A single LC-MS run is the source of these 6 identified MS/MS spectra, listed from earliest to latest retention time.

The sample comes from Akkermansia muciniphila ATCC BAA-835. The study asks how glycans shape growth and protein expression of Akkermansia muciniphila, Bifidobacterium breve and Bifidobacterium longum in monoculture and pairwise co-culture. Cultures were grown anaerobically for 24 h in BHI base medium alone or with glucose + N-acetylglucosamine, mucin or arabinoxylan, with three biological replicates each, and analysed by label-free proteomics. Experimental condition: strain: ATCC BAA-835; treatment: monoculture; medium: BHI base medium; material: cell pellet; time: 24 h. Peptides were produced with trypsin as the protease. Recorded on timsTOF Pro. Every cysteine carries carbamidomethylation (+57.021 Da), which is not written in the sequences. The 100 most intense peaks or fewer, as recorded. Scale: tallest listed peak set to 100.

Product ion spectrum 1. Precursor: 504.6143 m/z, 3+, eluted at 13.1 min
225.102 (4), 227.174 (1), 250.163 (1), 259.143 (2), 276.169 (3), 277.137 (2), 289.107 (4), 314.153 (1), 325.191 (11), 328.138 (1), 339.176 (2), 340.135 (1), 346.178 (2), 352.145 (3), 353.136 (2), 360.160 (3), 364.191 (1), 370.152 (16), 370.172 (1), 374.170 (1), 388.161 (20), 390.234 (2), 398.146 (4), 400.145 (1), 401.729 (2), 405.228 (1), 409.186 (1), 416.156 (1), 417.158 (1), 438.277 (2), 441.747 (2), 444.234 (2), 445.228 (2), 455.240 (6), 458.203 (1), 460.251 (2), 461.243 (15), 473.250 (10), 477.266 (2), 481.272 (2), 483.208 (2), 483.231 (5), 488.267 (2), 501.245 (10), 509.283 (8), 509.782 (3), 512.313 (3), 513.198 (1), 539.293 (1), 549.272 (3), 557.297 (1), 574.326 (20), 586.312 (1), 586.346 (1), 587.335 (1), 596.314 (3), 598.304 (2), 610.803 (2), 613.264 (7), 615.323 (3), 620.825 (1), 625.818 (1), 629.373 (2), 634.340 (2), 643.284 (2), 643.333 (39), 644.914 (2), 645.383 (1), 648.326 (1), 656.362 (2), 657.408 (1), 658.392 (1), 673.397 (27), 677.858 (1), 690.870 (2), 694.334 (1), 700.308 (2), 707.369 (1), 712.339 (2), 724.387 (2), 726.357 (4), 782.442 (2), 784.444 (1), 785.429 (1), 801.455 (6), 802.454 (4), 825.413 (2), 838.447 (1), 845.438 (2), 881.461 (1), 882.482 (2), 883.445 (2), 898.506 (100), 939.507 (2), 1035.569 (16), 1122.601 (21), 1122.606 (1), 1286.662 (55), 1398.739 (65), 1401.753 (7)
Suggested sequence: ILYSHPQVLGQTR
Conf.: 99%
Modifications: none | Share of listed intensity explained: 64% | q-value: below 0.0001 | Source protein: Bifunctional chorismate mutase/prephenate dehydratase (Amuc_0009, B2UL67)
Ions assigned: b2 at 227.174; y2-NH3 at 259.143; y2 at 276.169; internal YSH-H2O at 370.152; internal YSH at 388.161; b3 at 390.234; y4 at 461.243; b4 at 477.266; internal LYSH at 501.245; y9-H2O²⁺ at 509.283; y9-H2O²⁺ M+1 at 509.782; y5-NH3 at 557.297; y5 at 574.326; b5-H2O at 596.314; y11-H2O²⁺ at 634.340; y11²⁺ at 643.333; y6-NH3 at 656.362; y6 at 673.397; y12-H2O²⁺ at 690.870; y7 at 801.455; y7 M+1 at 802.454; y8 at 898.506; y9 at 1035.569; y10 at 1122.601; y12 at 1398.739

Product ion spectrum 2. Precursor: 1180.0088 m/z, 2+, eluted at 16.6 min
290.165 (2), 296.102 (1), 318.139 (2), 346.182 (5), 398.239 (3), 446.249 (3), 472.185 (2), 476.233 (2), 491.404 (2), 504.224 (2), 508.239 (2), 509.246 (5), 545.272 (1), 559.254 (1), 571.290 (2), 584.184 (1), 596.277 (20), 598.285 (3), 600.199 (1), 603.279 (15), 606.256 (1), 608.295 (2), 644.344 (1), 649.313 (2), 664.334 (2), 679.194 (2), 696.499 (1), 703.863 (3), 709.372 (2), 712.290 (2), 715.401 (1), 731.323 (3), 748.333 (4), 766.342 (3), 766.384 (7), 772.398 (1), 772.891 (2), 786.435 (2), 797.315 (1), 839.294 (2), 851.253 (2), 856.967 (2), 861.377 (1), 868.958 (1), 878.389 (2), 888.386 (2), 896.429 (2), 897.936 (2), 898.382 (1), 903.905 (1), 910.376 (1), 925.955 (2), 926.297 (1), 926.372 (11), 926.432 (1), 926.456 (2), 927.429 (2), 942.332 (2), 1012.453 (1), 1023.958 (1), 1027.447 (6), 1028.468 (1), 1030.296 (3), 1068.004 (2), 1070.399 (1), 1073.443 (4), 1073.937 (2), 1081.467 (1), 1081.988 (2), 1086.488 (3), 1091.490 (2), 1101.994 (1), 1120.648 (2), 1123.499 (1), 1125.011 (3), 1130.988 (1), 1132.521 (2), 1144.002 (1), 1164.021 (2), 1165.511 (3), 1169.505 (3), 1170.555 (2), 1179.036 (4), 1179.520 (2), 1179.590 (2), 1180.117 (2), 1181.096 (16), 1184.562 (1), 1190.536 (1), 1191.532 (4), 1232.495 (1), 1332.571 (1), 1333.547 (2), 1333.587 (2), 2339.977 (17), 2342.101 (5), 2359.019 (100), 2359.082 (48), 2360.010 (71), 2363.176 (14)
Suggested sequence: LTQMEYCGSVYTCGISYGNR
Conf.: 99%
Modifications: only the fixed ones | Share of listed intensity explained: 52% | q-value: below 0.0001 | Source protein: NAD(P)H dehydrogenase (Quinone) (Amuc_1809, B2UN16)
Ions assigned: y3 at 346.182; y4 at 509.246; internal MEYC at 584.184; y5 at 596.277; b5 at 603.279; y6 at 709.372; b6-H2O at 748.333; b6 at 766.342; y7 at 766.384; a7 at 898.382; b7 at 926.372; y8 at 926.432; y9 at 1027.447; b10 at 1169.505; y10 at 1190.536; b11 at 1332.571; precursor at 2359.019; precursor M+1 at 2360.010

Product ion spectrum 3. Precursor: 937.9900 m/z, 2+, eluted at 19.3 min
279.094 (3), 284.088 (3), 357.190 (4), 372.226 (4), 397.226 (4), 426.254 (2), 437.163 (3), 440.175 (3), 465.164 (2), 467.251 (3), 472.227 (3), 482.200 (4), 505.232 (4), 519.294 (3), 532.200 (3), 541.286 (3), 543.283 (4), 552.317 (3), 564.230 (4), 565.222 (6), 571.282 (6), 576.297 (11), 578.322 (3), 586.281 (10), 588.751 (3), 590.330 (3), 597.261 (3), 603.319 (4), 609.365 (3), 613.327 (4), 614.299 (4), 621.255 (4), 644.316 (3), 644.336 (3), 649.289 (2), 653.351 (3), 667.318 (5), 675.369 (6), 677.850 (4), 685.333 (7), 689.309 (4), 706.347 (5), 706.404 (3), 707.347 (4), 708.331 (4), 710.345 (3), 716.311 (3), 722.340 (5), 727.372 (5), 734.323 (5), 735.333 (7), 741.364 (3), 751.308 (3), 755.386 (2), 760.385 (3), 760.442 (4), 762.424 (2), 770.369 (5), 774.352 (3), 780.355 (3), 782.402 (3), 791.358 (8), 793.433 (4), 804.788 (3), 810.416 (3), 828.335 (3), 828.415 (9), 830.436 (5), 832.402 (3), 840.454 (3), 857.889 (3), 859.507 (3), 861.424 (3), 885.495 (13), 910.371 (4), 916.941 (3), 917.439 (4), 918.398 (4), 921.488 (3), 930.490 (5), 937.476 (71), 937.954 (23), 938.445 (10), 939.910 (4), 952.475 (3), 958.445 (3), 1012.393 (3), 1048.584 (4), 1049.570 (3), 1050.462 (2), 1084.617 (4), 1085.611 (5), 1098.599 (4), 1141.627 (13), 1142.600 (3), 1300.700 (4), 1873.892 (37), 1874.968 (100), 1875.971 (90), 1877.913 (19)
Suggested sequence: GEDYVGIGPGAVSTINGIR
Conf.: 90%
Modifications: none | Share of listed intensity explained: 36% | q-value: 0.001 | Source protein: Heme chaperone HemW (Amuc_2113, B2UPP4)
Ions assigned: b3-H2O at 284.088; b4 at 465.164; b5 at 564.230; b6 at 621.255; a7 at 706.347; a7 M+1 at 707.347; b7-H2O at 716.311; b7 at 734.323; y7 at 760.442; b8 at 791.358; y8 at 859.507; y11 at 1084.617; y11 M+1 at 1085.611; y12 at 1141.627; precursor at 1874.968; precursor M+1 at 1875.971

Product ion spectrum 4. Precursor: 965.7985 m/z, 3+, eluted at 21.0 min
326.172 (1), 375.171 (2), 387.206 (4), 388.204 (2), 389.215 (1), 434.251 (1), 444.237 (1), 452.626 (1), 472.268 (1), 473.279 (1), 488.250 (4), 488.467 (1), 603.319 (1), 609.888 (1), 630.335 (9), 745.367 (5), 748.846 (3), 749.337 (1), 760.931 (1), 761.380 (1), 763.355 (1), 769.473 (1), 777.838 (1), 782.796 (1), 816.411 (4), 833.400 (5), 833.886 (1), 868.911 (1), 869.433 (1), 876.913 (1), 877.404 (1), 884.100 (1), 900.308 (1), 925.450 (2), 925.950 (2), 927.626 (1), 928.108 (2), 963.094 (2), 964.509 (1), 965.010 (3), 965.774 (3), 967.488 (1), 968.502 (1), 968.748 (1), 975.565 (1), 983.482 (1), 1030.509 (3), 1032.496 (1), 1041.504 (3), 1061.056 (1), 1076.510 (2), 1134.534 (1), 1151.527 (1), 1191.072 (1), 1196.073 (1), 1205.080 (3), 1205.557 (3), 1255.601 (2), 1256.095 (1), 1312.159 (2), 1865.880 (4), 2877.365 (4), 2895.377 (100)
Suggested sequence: ICLTPEDEGTHELGLSIVDADGTPLDK
Conf.: 90%
Modifications: only the fixed ones | Share of listed intensity explained: 70% | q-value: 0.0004 | Source protein: Uncharacterized protein (Amuc_0362, B2UMZ5)
Ions assigned: internal PLD at 326.172; internal CLT at 375.171; b3 at 387.206; y4 at 472.268; b4 at 488.250; y6 at 630.335; y7 at 745.367; y8 at 816.411; b15²⁺ at 833.400; b16²⁺ at 876.913; y26³⁺ at 928.108; y10 at 1030.509; y23-NH3²⁺ at 1196.073; b17 at 1865.880; precursor at 2895.377

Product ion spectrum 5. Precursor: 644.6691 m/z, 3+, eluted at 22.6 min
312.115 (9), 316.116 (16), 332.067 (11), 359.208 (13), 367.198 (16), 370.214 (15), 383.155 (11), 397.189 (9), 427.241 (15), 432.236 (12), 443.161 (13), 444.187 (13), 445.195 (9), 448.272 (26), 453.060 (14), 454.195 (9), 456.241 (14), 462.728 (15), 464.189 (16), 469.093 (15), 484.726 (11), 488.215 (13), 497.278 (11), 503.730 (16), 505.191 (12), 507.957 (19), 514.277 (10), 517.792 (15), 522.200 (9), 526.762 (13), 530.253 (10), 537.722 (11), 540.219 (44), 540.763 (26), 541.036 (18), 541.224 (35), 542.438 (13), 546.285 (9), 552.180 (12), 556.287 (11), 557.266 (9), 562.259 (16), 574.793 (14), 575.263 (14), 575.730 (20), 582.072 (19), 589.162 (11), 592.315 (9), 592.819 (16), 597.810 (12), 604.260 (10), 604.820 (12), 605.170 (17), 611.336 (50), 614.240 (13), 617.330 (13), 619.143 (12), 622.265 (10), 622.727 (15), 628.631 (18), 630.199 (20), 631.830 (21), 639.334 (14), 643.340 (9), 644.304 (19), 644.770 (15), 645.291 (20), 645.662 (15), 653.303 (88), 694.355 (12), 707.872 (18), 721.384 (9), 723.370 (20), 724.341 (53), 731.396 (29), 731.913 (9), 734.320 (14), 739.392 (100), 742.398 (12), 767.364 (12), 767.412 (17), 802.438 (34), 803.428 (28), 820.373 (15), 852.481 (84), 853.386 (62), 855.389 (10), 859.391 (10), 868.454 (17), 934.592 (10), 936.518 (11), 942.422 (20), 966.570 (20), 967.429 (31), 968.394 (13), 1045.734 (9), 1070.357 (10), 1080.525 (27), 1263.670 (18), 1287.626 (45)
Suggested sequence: HGMDVLAENLLQYSTIK
Conf.: 99%
Modifications: none | Share of listed intensity explained: 34% | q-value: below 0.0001 | Source protein: DNA polymerase I (polA, B2UNN5)
Ions assigned: y4 at 448.272; b5-H2O at 522.200; b5 at 540.219; b10²⁺ at 540.763; y10²⁺ at 604.820; y5 at 611.336; y11-NH3²⁺ at 631.830; b6 at 653.303; y6-H2O at 721.384; b7 at 724.341; y6 at 739.392; y7 at 852.481; b8 at 853.386; b9 at 967.429; b10 at 1080.525

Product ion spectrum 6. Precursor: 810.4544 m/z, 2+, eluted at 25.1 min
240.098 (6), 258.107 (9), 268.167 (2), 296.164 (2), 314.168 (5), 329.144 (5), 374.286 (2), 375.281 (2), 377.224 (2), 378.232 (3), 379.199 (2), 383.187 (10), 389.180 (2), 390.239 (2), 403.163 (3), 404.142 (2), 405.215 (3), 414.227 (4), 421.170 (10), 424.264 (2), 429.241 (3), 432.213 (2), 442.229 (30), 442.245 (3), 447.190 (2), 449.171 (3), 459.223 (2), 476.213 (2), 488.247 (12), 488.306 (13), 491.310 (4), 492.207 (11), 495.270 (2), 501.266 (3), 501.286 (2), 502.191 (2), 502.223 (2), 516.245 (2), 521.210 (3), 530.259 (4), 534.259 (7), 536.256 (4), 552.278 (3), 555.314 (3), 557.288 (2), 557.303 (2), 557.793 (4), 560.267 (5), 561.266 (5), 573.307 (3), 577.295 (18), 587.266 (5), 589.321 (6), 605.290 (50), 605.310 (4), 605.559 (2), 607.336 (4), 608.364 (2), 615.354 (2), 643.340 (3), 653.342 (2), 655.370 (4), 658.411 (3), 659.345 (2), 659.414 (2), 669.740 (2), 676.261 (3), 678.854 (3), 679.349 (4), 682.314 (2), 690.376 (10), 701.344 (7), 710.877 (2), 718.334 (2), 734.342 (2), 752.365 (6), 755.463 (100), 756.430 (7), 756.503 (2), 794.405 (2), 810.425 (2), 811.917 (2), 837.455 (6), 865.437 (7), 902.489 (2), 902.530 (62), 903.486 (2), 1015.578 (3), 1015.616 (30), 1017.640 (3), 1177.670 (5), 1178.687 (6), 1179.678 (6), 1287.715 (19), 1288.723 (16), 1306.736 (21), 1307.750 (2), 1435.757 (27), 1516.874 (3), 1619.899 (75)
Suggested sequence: IAEQYIFPAVDILK
Conf.: 99%
Modifications: none | Share of listed intensity explained: 62% | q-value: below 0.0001 | Source protein: Transcription termination factor Rho (rho, B2UQ10)
Ions assigned: internal EQ-H2O at 240.098; internal EQ at 258.107; internal PAV at 268.167; b3 at 314.168; internal AEQ at 329.144; y7²⁺ at 378.232; internal EQY-H2O at 403.163; internal EQY at 421.170; b4 at 442.229; y4 at 488.306; internal AEQY at 492.207; internal QYIF at 552.278; a5 at 577.295; b5 at 605.290; y6 at 658.411; y6 M+1 at 659.414; b6-NH3 at 701.344; y7 at 755.463; b7 at 865.437; y8 at 902.530; y9 at 1015.616; y10 at 1178.687; y11 at 1306.736; y11 M+1 at 1307.750; precursor at 1619.899